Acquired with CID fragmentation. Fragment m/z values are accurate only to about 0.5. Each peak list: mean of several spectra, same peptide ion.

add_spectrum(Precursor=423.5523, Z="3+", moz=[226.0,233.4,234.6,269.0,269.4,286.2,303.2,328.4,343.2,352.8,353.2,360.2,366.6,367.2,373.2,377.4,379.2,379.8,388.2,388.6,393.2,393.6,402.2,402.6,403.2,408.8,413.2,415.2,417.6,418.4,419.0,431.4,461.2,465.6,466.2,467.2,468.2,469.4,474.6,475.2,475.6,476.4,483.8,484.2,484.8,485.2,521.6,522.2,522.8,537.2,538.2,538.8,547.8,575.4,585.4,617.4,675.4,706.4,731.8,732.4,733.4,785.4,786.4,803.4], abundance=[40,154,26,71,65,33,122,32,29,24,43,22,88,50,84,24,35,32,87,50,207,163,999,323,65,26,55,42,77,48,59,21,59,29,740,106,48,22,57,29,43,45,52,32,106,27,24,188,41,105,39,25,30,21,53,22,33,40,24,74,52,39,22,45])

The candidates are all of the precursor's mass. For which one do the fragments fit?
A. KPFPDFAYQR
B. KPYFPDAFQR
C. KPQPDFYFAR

Pick A, KPFPDFAYQR.

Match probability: 99%
Fragment matches:
| m/z | ion |
|---|---|
| 303.2 | y2 |
| 366.6 | b6^2 |
| 373.2 | b3 |
| 393.2 | b7-H2O^2 |
| 402.2 | b7^2 |
| 466.2 | y3 |
| 467.2 | y3 isotope |
| 522.2 | y8^2 |
| 537.2 | y4 |
| 538.2 | y4 isotope |
| 547.8 | b9^2 |
| 585.4 | b5 |
| 732.4 | b6 |
| 803.4 | b7 |